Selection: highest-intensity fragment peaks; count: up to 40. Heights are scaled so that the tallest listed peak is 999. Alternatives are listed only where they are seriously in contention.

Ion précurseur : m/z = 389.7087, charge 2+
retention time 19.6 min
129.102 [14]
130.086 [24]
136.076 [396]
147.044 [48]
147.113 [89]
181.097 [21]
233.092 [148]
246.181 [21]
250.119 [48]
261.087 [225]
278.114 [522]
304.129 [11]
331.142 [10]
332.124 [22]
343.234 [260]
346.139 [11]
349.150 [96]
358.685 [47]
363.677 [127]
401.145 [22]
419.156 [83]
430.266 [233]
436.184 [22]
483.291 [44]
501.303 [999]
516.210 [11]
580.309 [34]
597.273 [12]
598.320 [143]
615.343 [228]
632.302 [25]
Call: YNASPVK (99%)
Elemental formula: C35H55N9O11; Monoisotopic mass: 777.4021 Da; From protein: Merozoite surface protein MSA180 (PF3D7_1014100, Q8IJQ4); Location: 750-756; Neutral mass: 777.403 Da; Termini: one end was not made by the enzyme; Residues the ladder does not order: none
Assigned peaks: 129.10 = y(1)-H2O, 130.09 = y(1)-NH3, 136.08 = imm Y, 147.11 = y(1), 246.18 = y(2), 250.12 = a(2), 261.09 = b(2)-NH3, 278.11 = b(2), 331.14 = b(3)-H2O, 332.12 = b(3)-NH3, 343.23 = y(3), 349.15 = b(3), 419.16 = b(4)-NH3, 430.27 = y(4), 436.18 = b(4), 483.29 = y(5)-H2O, 501.30 = y(5), 516.21 = b(5)-NH3, 598.32 = y(6)-NH3, 615.34 = y(6), 632.30 = b(6)

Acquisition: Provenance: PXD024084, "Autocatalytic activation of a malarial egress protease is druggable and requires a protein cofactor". The biological material was derived from Plasmodium falciparum 3D7. Sample details: material: schizonts (in human erythrocytes); extract: anti-HA immunoprecipitate, SDS-PAGE gel band; fraction: gel band J. The digest was prepared with trypsin. Spectra were acquired by CID fragmentation; the instrument was Orbitrap Fusion Lumos.